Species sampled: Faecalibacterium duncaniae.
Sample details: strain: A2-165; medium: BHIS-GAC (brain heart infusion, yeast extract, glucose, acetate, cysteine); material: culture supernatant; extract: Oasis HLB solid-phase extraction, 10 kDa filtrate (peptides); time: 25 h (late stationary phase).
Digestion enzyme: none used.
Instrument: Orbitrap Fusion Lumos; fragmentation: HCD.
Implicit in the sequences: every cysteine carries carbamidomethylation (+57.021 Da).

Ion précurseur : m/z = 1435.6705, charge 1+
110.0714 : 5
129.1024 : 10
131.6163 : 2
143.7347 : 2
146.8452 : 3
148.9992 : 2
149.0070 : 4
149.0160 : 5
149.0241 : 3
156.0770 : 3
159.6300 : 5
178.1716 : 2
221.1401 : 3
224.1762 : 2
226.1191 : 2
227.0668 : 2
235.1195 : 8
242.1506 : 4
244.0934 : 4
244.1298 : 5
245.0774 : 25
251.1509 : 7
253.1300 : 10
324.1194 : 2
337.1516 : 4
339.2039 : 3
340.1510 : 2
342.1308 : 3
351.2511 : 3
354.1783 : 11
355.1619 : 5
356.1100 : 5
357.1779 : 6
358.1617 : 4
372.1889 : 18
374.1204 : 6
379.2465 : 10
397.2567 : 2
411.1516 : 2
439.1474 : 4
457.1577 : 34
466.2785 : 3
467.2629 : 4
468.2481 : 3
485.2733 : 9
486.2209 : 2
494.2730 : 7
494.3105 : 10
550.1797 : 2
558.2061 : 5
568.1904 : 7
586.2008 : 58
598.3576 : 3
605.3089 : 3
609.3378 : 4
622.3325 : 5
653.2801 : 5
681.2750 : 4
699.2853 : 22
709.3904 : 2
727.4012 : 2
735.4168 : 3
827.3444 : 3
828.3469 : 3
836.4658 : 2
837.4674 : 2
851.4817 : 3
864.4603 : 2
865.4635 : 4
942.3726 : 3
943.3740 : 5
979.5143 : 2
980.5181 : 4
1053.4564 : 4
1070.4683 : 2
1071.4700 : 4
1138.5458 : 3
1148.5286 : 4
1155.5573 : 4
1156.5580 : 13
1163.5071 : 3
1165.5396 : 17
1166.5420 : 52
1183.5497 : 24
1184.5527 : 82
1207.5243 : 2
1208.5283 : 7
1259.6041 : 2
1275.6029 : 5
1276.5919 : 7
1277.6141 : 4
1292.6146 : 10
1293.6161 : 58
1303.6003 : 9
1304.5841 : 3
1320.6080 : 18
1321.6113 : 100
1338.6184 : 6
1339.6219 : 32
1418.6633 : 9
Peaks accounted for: y2 +HP (253.1300), y4 +KI (494.3105), y5 +D (609.3378), y8 +ELQ (979.5143), b3 +[Gln->pyro-Glu]-QTE (342.1308), b4 +D (457.1577), b5 +E (586.2008), b6 +L (699.2853), b7 +Q (827.3444), b8 +D (942.3726), b9 +K (1070.4683), b10 +I (1183.5497), b11 +H (1320.6080), y2-H2O (235.1195), b6-H2O (681.2750), b10-H2O (1165.5396), a5 (558.2061), a10 (1155.5573), a11 (1292.6146), internal DEL-H2O (340.1510), internal EDE-H2O (356.1100), internal LQD (357.1779), internal DEL (358.1617), internal QDK (372.1889), internal EDE (374.1204), internal KIH (379.2465), internal LQDK (485.2733), internal DELQ (486.2209), internal DKIH (494.2730), immonium H (110.0714)
Proposed sequence: [Gln->pyro-Glu]-QTEDELQDKIHP (prob. 0.99)
Chemical formula: C61H94N16O24
Share of listed intensity explained: 34%
Bonds covered: 9 of 11
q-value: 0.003
Source protein: Beta-casein (CSN2, P02666)
Species: Bos taurus
Observed mass: 1434.663 Da
Residues whose order the peaks leave open: Q1-E3